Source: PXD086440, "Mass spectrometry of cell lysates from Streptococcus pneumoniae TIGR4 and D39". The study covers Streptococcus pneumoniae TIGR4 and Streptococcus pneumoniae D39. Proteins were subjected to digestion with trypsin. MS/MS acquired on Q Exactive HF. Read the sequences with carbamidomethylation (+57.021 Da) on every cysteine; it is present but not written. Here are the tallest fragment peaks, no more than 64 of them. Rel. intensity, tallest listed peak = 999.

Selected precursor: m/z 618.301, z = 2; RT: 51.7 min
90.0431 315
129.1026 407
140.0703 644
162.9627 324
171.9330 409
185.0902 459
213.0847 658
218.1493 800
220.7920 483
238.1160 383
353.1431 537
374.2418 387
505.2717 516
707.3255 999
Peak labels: 218.1493 y2 +AK; 374.2418 y4 +GV; 505.2717 y5 +M; 707.3255 y7 +SD; 129.1026 y1-H2O; 213.0847 b2-H2O
Possible peptides:
* ETANLSDMGVAK, probability 0.90
PTMs: none
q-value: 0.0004
Protein match: UPF0210 protein SP_0239 (SP_0239, Q97ST4)
Protein positions: 170-181
Observed mass: 1234.587 Da